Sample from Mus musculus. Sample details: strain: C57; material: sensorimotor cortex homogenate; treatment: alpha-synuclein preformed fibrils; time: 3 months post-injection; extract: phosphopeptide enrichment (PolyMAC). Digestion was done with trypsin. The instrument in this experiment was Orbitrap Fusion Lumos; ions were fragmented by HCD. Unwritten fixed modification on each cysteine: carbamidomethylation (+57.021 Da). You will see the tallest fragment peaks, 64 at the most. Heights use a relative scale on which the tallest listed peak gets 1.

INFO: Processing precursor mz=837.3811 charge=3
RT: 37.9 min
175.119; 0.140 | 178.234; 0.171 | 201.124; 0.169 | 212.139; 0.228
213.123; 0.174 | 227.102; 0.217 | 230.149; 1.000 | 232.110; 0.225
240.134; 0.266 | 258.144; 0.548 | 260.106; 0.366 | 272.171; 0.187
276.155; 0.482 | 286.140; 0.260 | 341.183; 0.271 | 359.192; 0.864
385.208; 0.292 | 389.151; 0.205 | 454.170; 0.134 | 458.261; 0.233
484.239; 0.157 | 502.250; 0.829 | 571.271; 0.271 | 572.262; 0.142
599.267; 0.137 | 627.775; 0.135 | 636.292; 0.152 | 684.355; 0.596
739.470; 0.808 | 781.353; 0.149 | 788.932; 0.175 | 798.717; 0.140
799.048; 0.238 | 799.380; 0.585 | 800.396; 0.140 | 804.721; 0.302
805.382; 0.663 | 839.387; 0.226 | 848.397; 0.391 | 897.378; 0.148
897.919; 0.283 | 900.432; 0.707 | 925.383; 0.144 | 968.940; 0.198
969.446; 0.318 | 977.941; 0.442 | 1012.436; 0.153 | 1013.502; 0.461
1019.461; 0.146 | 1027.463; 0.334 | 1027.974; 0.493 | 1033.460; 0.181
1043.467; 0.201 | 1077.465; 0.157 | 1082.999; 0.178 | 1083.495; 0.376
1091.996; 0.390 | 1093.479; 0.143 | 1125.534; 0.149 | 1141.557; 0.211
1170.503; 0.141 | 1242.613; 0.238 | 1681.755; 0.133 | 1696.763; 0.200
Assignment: TKEVCVSGGDHTQLTDLS[Phospho]PEEK [90%]
PTMs: phosphorylation on S18
Monoisotopic mass: 2509.1044 Da
Error: +6.8 ppm
Cleavages seen: 7 of 21
Taxon: Mus musculus
Peak labels:
ion	m/z
b2	230.15
b3	359.19
y4	502.25
y6-H3PO4	684.36
y7-H3PO4	799.38
y2-H2O	258.14
y2	276.16
y18-H3PO4^2	977.94
y16-H3PO4^2	848.40
y20-H3PO4^2	1092.00
internal-VC	260.11
parent-H3PO4^3	804.72
y17-H3PO4^2	897.92
b3-H2O	341.18
y5-H3PO4	571.27
y5-H3PO4^2	286.14
y11-H3PO4	1242.61
b4	458.26
b2-H2O	212.14
internal-VC-CO	232.11
internal-PE	227.10
internal-EVC	389.15
b10	1033.46
b2-NH3	213.12
y4-H2O	484.24
b12^2	636.29
y9-H2O	1093.48
b12-NH3^2	627.78